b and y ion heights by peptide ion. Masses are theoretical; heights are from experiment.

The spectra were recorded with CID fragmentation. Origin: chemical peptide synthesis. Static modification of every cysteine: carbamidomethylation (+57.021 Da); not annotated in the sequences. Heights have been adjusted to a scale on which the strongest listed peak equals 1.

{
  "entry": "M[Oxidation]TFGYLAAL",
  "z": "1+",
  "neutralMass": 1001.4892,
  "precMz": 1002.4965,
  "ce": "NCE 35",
  "peaks": [[871.402,1.00,"b8"],[855.461,0.02,"y8"],[800.365,0.56,"b7"],[754.413,0.13,"y7"],[729.328,0.26,"b6"],[616.244,0.06,"b5"],[607.345,0.04,"y6"],[550.324,0.02,"y5"],[453.180,0.02,"b4"]]
}

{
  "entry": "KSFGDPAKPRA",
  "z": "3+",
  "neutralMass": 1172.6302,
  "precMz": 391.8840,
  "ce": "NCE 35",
  "peaks": [[703.341,0.02,"b7"],[639.394,0.02,"y6"],[542.341,0.01,"y5"],[535.251,0.27,"b5"],[523.275,0.69,"y10++"],[479.759,0.06,"y9++"],[471.304,0.03,"y4"],[406.225,0.01,"y8++"],[363.203,0.02,"b3"],[343.209,0.06,"y3"],[320.200,1.00,"y6++"]]
}

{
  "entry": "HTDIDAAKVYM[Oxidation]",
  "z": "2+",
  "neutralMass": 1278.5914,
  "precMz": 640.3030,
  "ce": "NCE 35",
  "peaks": [[1142.540,0.47,"y10"],[1114.553,0.29,"b10"],[1041.492,1.00,"y9"],[951.489,0.31,"b9"],[926.465,0.33,"y8"],[852.421,0.44,"b8"],[813.381,0.58,"y7"],[724.326,0.38,"b7"],[698.354,0.73,"y6"],[653.289,0.13,"b6"],[627.317,0.24,"y5"],[582.252,0.64,"b5"],[557.780,0.56,"b10++"],[556.280,0.22,"y4"],[521.250,0.02,"y9++"],[476.248,0.27,"b9++"],[467.225,0.49,"b4"],[463.736,0.04,"y8++"],[428.185,0.22,"y3"],[426.714,0.02,"b8++"],[354.141,0.25,"b3"],[329.117,0.73,"y2"],[291.630,0.15,"b5++"],[239.114,0.67,"b2"]]
}

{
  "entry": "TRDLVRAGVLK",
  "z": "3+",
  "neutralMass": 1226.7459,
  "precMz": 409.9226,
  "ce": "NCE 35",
  "peaks": [[541.327,1.00,"b10++"],[487.324,0.01,"y5"],[486.267,0.05,"b4"],[484.785,0.38,"b9++"],[435.251,0.05,"b8++"],[428.292,0.17,"y8++"],[373.183,0.08,"b3"],[371.222,0.03,"b6++"],[260.197,0.01,"y2"],[147.113,0.07,"y1"],[129.582,0.05,"b2++"]]
}

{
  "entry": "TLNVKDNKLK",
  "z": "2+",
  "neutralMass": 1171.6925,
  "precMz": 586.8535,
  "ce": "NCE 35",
  "peaks": [[1026.594,0.40,"b9"],[958.568,0.41,"y8"],[913.510,0.22,"b8"],[844.525,0.25,"y7"],[785.415,0.05,"b7"],[745.457,0.63,"y6"],[671.372,0.41,"b6"],[617.362,0.33,"y5"],[556.345,0.09,"b5"],[536.330,0.16,"y9++"],[513.801,0.34,"b9++"],[502.335,0.47,"y4"],[479.788,1.00,"y8++"],[457.259,0.08,"b8++"],[428.250,0.23,"b4"],[422.766,0.03,"y7++"],[388.292,0.06,"y3"],[373.232,0.02,"y6++"],[329.182,0.26,"b3"],[260.197,0.12,"y2"],[215.139,0.15,"b2"]]
}